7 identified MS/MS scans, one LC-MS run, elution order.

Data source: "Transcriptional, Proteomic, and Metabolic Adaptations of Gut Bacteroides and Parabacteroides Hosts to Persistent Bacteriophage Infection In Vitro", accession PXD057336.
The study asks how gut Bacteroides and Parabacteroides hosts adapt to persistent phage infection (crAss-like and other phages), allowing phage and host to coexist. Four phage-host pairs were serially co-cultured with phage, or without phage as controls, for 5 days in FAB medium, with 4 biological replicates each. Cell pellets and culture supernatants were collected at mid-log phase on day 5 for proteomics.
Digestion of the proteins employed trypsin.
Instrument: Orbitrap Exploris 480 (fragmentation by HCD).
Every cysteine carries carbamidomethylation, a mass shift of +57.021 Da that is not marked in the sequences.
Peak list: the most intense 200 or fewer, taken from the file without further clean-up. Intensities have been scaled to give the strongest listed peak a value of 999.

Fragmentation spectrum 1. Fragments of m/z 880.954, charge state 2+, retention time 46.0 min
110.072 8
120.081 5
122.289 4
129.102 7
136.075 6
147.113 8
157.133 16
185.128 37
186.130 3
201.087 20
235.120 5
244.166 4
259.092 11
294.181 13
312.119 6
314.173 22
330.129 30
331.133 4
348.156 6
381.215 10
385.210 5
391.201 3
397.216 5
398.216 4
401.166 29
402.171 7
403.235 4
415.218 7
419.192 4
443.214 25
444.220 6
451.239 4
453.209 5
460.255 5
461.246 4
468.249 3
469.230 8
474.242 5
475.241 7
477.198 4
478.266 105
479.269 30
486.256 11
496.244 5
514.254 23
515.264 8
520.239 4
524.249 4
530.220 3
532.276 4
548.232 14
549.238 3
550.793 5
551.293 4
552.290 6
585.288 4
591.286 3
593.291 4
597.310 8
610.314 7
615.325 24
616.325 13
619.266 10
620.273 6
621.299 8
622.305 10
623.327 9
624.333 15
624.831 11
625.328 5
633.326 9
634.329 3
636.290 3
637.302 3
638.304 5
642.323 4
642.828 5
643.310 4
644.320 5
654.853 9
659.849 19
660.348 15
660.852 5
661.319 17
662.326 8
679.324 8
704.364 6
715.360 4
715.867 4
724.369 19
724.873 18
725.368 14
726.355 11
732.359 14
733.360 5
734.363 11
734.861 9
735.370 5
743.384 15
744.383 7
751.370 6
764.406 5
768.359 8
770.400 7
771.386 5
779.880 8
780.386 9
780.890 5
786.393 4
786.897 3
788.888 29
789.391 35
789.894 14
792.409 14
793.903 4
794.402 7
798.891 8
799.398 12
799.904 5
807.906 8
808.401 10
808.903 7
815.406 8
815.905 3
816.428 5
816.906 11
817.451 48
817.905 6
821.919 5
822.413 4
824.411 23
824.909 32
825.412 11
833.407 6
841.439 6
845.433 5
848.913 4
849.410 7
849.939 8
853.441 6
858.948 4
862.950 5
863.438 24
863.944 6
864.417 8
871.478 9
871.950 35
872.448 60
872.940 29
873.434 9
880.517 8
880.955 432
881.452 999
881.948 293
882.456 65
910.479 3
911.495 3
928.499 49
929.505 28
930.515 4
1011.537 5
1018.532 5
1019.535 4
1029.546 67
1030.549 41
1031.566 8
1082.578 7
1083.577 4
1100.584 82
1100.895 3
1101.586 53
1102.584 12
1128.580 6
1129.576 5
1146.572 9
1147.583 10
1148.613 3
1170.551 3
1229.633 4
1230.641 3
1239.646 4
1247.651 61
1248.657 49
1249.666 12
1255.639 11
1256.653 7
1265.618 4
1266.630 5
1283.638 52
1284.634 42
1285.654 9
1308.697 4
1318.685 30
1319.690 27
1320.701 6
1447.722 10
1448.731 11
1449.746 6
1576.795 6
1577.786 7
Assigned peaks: H immonium (110.07), F immonium (120.08), y1-H2O (129.10), y1 (147.11), a2 (157.13), b2 (185.13), b2 isotope (186.13), int. AE (201.09), int. HP (235.12), int. EE (259.09), y2 (294.18), int. AEE-H2O (312.12), b3 (314.17), int. AEE (330.13), int. AEE isotope (331.13), int. EAF (348.16), y3 (381.22), int. AFAT (391.20), int. AEEA (401.17), int. AEEA isotope (402.17), a4 (415.22), int. EAFA (419.19), b4 (443.21), b4 isotope (444.22), int. GKQH (451.24), y4-H2O (460.26), y4-NH3 (461.25), int. EEAF (477.20), y4 (478.27), y4 isotope (479.27), a5 (486.26), b5-H2O (496.24), b5 (514.25), y10^2 (550.79), y10^2 isotope (551.29), y5-H2O (597.31), y5 (615.33), y5 isotope (616.33), y11^2 (624.33), y11^2 isotope (624.83), y11^2 2nd isotope (625.33), a6 (633.33), a6 isotope (634.33), b12^2 (642.32), b12^2 isotope (642.83), b6-H2O (643.31), y12^2 (659.85), y12^2 isotope (660.35), y12^2 2nd isotope (660.85), b6 (661.32), b6 isotope (662.33), a7 (704.36), y13-H2O^2 (715.36), y13-H2O^2 isotope (715.87), y13^2 (724.37), y13^2 isotope (724.87), y6-NH3 (726.36), b7 (732.36), b7 isotope (733.36), b14^2 (734.36), b14^2 isotope (734.86), y6 (743.38), y6 isotope (744.38), y14-H2O^2 (779.88), y14-NH3^2 (780.39), y14-NH3^2 isotope (780.89), y14^2 (788.89), y14^2 isotope (789.39), y14^2 2nd isotope (789.89), b15-H2O^2 (798.89), b15-H2O^2 isotope (799.40), b15-H2O^2 2nd isotope (799.90), b15^2 (807.91), b15^2 isotope (808.40), b15^2 2nd isotope (808.90), y15^2 (824.41), y15^2 isotope (824.91), y15^2 2nd isotope (825.41), b8 (833.41), y7 (871.48), precursor-H2O^2 (871.95), precursor-NH3^2 (872.45), precursor^2 (880.96), y8-H2O (910.48), y8 (928.50), y8 isotope (929.51), y8 2nd isotope (930.52), y9-H2O (1011.54), b10 (1018.53), b10 isotope (1019.54), y9 (1029.55), y9 isotope (1030.55), y10-H2O (1082.58), y10-H2O isotope (1083.58), y10 (1100.58), y10 isotope (1101.59), y10 2nd isotope (1102.58), b11-H2O (1128.58), b11-H2O isotope (1129.58), b11 (1146.57), b11 isotope (1147.58), y11-H2O (1229.63), y11-H2O isotope (1230.64), y11 (1247.65), y11 isotope (1248.66), y11 2nd isotope (1249.67), a12 (1255.64), a12 isotope (1256.65), b12-H2O (1265.62), b12-H2O isotope (1266.63), b12 (1283.64), b12 isotope (1284.63), y12 (1318.69), y12 isotope (1319.69), y12 2nd isotope (1320.70), y13 (1447.72), y13 isotope (1448.73), y13 2nd isotope (1449.75)
Candidates: {"IAEEAFATGKQHPSFK": "very strong"}
Bonds covered: 15 of 15 | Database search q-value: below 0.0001

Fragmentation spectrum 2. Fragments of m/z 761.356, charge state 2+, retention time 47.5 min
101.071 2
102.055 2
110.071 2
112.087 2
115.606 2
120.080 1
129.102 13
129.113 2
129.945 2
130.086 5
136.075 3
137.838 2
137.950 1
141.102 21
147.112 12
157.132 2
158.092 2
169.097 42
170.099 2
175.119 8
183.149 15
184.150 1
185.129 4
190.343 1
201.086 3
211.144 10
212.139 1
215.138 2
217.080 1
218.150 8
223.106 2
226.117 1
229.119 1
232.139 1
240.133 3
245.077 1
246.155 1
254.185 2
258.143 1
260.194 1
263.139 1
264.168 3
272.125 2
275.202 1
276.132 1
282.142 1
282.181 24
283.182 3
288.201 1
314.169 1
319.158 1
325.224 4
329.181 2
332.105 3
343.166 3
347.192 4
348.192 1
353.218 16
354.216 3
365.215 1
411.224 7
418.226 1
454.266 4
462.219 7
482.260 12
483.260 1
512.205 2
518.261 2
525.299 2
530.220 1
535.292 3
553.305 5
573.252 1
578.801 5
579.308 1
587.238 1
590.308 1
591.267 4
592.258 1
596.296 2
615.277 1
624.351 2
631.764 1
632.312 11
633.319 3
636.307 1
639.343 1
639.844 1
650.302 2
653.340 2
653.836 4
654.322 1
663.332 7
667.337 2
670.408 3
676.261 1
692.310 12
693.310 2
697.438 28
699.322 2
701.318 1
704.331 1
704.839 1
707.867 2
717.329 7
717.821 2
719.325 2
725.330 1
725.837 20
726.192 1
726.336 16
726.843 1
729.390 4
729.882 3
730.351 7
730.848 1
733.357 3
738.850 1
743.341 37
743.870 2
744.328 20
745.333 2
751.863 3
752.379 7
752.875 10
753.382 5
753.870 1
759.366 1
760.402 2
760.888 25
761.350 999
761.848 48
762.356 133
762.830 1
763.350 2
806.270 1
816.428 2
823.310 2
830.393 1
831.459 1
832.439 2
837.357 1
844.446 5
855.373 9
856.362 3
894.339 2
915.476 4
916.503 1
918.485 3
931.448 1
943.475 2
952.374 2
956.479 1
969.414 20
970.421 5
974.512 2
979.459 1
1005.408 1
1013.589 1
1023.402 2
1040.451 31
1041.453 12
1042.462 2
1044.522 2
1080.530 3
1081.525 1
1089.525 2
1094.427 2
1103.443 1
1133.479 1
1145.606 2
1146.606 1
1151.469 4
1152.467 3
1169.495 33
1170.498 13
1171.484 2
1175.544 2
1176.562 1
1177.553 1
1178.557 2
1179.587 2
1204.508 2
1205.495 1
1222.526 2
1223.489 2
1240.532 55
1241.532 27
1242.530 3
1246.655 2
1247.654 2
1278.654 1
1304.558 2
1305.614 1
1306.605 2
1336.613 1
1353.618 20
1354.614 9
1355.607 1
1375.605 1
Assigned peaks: E immonium (102.06), y1-H2O (129.10), y1-NH3 (130.09), Y immonium (136.08), a2 (141.10), y1 (147.11), int. IA-CO (157.13), b2 (169.10), b2 isotope (170.10), int. PI-CO (183.15), int. PI-CO isotope (184.15), int. IA (185.13), int. AE (201.09), int. PI (211.14), int. ED-CO (217.08), y2 (218.15), int. ED (245.08), a3 (254.19), b3-H2O (264.17), int. AEA (272.13), b3 (282.18), b3 isotope (283.18), int. IAE (314.17), a4 (325.22), y3-H2O (329.18), y3 (347.19), y3 isotope (348.19), b4 (353.22), int. PIAE (411.22), a5 (454.27), y4 (462.22), b5 (482.26), b5 isotope (483.26), b6-H2O (535.29), y5-H2O (573.25), y5 (591.27), a7 (639.34), b7 (667.34), y6 (692.31), y6 isotope (693.31), y13-NH3^2 (717.33), y13^2 (725.84), y13^2 isotope (726.34), y13^2 2nd isotope (726.84), y7-H2O (837.36), y7 (855.37), b9 (931.45), y8 (969.41), y8 isotope (970.42), y9 (1040.45), y9 isotope (1041.45), y9 2nd isotope (1042.46), y10 (1169.50), y10 isotope (1170.50), y11-H2O (1222.53), y11 (1240.53), y11 isotope (1241.53), y11 2nd isotope (1242.53), b12 (1304.56), y12 (1353.62), y12 isotope (1354.61), y12 2nd isotope (1355.61), b13 (1375.61)
Candidates: {"APIAEANYTEDEAK": "very strong"}
Bonds covered: 13 of 13 | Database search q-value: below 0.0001

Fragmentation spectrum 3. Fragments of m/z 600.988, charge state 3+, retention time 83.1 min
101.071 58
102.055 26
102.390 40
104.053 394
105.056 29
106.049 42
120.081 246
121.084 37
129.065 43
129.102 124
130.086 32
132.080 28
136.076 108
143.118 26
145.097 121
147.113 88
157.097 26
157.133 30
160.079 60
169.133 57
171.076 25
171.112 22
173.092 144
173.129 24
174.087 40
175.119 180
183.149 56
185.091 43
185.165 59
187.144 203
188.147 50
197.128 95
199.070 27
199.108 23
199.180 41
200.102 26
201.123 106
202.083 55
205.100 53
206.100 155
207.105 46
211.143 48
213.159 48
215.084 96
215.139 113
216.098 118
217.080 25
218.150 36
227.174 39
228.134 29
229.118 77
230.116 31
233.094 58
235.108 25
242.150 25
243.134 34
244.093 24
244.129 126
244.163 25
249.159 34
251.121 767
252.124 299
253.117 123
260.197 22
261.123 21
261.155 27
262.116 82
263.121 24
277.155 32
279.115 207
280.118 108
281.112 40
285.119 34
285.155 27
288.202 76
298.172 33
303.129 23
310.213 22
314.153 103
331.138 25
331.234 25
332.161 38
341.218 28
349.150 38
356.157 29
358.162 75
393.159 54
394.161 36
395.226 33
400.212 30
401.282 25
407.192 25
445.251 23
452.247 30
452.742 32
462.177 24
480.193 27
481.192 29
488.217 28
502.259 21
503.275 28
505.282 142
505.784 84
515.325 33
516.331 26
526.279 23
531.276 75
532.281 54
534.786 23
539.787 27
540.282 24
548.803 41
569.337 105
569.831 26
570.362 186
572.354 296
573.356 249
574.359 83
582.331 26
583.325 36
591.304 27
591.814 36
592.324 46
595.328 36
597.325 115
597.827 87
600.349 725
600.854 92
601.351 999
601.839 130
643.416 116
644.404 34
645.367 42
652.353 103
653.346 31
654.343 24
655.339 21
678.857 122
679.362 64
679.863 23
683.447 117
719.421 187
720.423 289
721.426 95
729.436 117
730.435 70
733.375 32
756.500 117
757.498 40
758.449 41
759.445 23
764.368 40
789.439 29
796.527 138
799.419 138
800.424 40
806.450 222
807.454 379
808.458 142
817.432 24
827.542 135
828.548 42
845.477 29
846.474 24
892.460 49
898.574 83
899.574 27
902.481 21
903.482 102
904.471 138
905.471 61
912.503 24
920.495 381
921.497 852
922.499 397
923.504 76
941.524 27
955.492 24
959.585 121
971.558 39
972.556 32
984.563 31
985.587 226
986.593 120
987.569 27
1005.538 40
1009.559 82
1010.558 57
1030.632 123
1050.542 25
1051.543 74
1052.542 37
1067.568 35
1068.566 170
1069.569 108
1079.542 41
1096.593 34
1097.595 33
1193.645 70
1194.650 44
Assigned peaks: M immonium (104.05), M immonium isotope (105.06), F immonium (120.08), F immonium isotope (121.08), Y immonium (136.08), y1 (175.12), a2 (205.10), b2-H2O (215.08), b2 (233.09), y5^2 (298.17), b3-H2O (314.15), b3 (332.16), y7^2 (400.21), b4 (445.25), y9^2 (505.28), y9^2 isotope (505.78), y10-H2O^2 (539.79), y10-NH3^2 (540.28), y10^2 (548.80), y5 (595.33), y11^2 (597.33), y11^2 isotope (597.83), y6 (652.35), y12^2 (678.86), y12^2 isotope (679.36), y12^2 2nd isotope (679.86), y7 (799.42), y7 isotope (800.42), y8 (912.50), y9 (1009.56), y9 isotope (1010.56), y10 (1096.59), y10 isotope (1097.60), y11 (1193.65), y11 isotope (1194.65)
Candidates: {"MTVIYPSPIFGPVHSR": "very strong"}
Bonds covered: 11 of 15 | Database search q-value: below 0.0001
Probable co-eluting peptide: MFNSFGNILR (2+, m/z 599.81): b2 (279.12), y2 (288.20), b3 (393.16), b4 (480.19), y5 (572.35), y6 (719.42), y7 (806.45), y8 (920.50), y9 (1067.57)

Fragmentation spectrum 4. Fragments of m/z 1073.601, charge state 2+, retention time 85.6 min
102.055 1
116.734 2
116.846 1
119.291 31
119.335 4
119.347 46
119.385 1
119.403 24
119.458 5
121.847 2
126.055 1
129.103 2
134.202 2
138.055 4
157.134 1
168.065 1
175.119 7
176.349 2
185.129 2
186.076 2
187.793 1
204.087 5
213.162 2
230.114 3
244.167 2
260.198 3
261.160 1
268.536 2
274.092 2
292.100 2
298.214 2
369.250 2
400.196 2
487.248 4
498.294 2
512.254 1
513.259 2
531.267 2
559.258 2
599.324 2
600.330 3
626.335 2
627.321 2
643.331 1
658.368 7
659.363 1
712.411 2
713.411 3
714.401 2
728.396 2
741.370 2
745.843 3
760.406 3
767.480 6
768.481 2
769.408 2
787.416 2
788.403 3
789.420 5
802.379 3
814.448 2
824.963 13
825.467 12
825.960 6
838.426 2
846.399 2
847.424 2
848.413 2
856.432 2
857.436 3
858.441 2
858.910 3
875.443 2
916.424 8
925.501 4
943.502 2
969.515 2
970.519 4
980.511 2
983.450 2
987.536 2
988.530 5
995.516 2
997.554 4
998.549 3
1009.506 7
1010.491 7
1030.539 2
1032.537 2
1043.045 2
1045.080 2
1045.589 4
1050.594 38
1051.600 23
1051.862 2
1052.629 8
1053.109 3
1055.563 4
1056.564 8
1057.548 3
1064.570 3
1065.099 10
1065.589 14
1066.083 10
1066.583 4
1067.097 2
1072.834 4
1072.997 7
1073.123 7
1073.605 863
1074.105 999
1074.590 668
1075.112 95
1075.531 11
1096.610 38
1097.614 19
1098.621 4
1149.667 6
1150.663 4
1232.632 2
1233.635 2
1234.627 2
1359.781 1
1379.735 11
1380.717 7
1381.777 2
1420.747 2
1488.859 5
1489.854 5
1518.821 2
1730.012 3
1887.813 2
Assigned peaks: E immonium (102.06), a2 (157.13), y1 (175.12), b2 (185.13), b3 (298.21), b4 (369.25), y3-NH3 (400.20), b5 (498.29), y5 (658.37), b7 (767.48), b7 isotope (768.48), y6-H2O (769.41), y6 (787.42), y14^2 (824.96), y14^2 isotope (825.47), y8-NH3 (980.51), y8 (997.55), y8 isotope (998.55), b10 (1050.59), b10 isotope (1051.60), precursor-NH3^2 (1065.10), precursor^2 (1073.61), precursor^2 isotope (1074.11), y9 (1096.61), y9 isotope (1097.61), y9 2nd isotope (1098.62), b11 (1149.67), b11 isotope (1150.66), y12 (1379.74), b14 (1488.86), b14 isotope (1489.85), y13-NH3 (1518.82), b16 (1730.01)
Candidates: {"AILAEIRPADVPLEQLNQR": "very strong"}
Bonds covered: 11 of 18 | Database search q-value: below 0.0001

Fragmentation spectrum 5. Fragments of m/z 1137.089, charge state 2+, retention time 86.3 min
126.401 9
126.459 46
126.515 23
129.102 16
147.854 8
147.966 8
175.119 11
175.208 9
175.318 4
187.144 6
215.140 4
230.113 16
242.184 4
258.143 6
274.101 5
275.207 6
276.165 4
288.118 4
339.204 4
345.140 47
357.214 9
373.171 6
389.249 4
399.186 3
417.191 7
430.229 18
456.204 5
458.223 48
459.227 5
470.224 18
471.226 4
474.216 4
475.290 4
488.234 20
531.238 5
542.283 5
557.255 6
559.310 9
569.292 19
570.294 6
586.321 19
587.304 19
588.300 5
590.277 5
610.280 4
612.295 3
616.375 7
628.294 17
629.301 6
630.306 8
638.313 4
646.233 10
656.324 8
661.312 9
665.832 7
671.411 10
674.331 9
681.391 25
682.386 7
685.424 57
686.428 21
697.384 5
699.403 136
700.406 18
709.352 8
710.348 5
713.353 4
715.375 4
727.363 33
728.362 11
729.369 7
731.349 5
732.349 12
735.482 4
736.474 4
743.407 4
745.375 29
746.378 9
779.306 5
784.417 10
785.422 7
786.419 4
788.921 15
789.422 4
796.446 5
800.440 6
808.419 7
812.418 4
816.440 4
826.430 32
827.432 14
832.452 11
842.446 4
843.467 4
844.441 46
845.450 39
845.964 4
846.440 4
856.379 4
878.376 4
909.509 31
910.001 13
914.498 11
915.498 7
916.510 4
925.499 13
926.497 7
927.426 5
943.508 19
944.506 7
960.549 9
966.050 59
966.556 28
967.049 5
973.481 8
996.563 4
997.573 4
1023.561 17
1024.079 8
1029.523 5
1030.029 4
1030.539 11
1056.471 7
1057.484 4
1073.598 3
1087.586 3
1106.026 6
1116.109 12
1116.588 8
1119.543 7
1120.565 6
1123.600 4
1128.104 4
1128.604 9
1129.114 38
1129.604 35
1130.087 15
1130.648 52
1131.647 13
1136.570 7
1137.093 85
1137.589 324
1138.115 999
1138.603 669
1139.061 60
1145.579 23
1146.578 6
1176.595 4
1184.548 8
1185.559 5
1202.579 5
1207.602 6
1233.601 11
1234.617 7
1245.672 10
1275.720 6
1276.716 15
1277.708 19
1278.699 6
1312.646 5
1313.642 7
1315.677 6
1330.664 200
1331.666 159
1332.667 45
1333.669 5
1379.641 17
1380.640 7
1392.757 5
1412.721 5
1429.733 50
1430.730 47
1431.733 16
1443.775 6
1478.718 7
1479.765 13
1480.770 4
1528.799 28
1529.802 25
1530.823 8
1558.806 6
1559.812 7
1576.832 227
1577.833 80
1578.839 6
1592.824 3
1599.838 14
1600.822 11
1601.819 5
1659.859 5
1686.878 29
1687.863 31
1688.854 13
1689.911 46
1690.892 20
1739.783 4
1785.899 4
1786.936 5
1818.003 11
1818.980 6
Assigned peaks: y1-H2O (129.10), a2 (187.14), b2 (215.14), int. AVS (258.14), int. SDA (274.10), y2 (275.21), int. VSAV (357.21), int. SDAV (373.17), b4-H2O (399.19), b4 (417.19), b5-H2O (470.22), b5-H2O isotope (471.23), y4 (475.29), b5 (488.23), a6 (559.31), b6-H2O (569.29), b6-H2O isotope (570.29), b6 (587.30), b7-H2O (656.32), y12^2 (665.83), b7 (674.33), y6 (685.42), y6 isotope (686.43), y13^2 (715.38), b8-H2O (727.36), b8-H2O isotope (728.36), b8-H2O 2nd isotope (729.37), b8 (745.38), b8 isotope (746.38), y7 (800.44), a9 (816.44), b9-H2O (826.43), b9-H2O isotope (827.43), b9 (844.44), b9 isotope (845.45), y8 (914.50), y8 isotope (915.50), b10-H2O (925.50), b10-H2O isotope (926.50), b10 (943.51), b10 isotope (944.51), y9 (1029.52), precursor^2 (1137.09), y10 (1176.60), y11 (1233.60), y12-H2O (1312.65), y12-NH3 (1313.64), y12 (1330.66), y12 isotope (1331.67), y12 2nd isotope (1332.67), y12 3rd isotope (1333.67), y13-NH3 (1412.72), y13 (1429.73), y13 isotope (1430.73), y13 2nd isotope (1431.73), y14 (1528.80), y14 isotope (1529.80), y15 (1599.84), y16 (1686.88)
Candidates: {"TLSDAVSAVVPGFDNDPIAEKK": "very strong"}
Bonds covered: 16 of 21 | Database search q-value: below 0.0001

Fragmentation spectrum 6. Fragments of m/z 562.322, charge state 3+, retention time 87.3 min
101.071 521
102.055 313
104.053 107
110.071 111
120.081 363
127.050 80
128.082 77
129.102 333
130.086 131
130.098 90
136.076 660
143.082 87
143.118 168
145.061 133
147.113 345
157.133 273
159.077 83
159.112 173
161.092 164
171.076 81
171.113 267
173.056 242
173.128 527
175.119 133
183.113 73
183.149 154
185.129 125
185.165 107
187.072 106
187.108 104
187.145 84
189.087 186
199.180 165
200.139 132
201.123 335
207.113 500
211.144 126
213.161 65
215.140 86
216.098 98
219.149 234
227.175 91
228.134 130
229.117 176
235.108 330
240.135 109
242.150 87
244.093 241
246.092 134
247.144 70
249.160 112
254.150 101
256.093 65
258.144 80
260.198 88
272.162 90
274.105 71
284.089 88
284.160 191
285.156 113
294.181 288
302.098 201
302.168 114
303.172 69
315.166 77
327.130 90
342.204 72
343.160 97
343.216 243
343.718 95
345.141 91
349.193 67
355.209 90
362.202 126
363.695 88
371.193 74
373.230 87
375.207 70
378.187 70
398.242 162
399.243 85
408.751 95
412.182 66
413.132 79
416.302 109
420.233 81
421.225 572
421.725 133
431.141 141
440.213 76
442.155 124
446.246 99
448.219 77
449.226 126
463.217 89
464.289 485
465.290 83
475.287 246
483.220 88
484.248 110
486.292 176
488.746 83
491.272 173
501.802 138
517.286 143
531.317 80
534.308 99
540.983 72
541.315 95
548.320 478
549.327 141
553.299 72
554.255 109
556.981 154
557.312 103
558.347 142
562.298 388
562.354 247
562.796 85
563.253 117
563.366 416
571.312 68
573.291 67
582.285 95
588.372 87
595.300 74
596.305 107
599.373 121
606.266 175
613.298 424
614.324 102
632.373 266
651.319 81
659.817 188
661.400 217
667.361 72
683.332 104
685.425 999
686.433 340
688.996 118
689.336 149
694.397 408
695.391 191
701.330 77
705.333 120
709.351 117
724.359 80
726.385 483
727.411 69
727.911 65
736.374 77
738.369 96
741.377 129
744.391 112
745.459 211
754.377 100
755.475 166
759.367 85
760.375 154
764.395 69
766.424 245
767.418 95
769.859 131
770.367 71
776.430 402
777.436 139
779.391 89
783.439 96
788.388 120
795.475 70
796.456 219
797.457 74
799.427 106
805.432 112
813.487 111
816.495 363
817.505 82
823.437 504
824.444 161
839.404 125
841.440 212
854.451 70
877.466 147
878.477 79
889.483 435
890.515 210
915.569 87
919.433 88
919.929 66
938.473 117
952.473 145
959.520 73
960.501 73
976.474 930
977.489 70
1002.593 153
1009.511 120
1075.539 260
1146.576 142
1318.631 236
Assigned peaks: Q immonium (101.07), E immonium (102.06), y1-H2O (129.10), y1-NH3 (130.09), y1 (147.11), a2 (161.09), b2-H2O (171.08), b2 (189.09), y2-NH3 (258.14), b3-H2O (284.16), b3 (302.17), y6^2 (343.22), y6^2 isotope (343.72), y3 (362.20), y7-H2O^2 (398.24), y4 (475.29), y5 (588.37), y6 (685.43), y6 isotope (686.43), b7-H2O (741.38), y7-H2O (795.48), y7-NH3 (796.46), y7-NH3 isotope (797.46), y7 (813.49), b8-H2O (854.45)
Candidates: {"STLINETLQPILSQK": "strong"}
Bonds covered: 8 of 14 | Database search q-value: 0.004
Probable co-eluting peptide: LRDEVIGM[Oxidation]GVLPEIK (3+, m/z 562.31): y2 (260.20), y4 (486.29), y5 (599.37), b7 (783.44), y9 (959.52)

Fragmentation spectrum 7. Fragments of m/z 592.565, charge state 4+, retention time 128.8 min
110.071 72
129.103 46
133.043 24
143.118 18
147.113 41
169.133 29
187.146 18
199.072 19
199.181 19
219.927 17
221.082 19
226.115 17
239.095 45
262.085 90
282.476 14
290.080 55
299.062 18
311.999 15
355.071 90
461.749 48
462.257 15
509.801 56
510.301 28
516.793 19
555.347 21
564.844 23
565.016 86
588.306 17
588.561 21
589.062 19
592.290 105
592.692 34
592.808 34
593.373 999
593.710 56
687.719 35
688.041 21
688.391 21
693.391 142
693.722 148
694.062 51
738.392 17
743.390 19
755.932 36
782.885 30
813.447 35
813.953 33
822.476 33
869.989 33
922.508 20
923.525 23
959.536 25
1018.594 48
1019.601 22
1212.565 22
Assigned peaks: H immonium (110.07), y1-H2O (129.10), a1 (133.04), y1 (147.11), a2 (262.09), b2 (290.08), y9^2 (509.80), y9^2 isotope (510.30), precursor-NH3^4 (588.31), precursor-NH3^4 isotope (588.56), y18^3 (693.39), y18^3 isotope (693.72), y18^3 2nd isotope (694.06), y13^2 (755.93), y14^2 (813.45), y14^2 isotope (813.95), y7 (822.48), y15^2 (869.99), y9 (1018.59), y9 isotope (1019.60)
Candidates: {"CEPNKLDELLHPVFDKTALK": "strong"}
Bonds covered: 7 of 19 | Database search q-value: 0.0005